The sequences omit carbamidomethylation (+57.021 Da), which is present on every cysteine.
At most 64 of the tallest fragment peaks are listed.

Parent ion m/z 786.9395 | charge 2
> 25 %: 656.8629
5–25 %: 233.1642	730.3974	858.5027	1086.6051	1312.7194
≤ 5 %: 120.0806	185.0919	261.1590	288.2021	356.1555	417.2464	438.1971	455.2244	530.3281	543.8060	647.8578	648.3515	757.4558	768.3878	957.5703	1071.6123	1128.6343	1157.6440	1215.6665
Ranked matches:
* IFPSGNVTNILELR (prob. 0.99)
Modifications: none
Formula: C71H117N19O21
Calculated monoisotopic mass: 1571.8671 Da
Error: -1.7 ppm
Explained intensity: 95%
Cleavages seen: 11 of 13
Measured neutral mass: 1571.864 Da
Peak identities: 288.20 y2; 417.25 y3; 530.33 y4; 757.46 y6; 858.50 y7; 957.57 y8; 1071.61 y9; 1128.63 y10; 1215.67 y11; 1312.72 y12; 656.86 y12²⁺; 730.40 y13²⁺; 261.16 b2; 647.86 y12-H2O²⁺; 648.35 y12-NH3²⁺; 233.16 a2; 185.09 PS internal; 356.16 PSGN internal; 455.22 PSGNV internal; 120.08 immonium F

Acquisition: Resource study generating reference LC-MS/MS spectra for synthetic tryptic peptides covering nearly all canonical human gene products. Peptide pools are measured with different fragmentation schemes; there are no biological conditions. The sample: run type: standard. The fragments were produced by HCD. Source: synthetic peptides.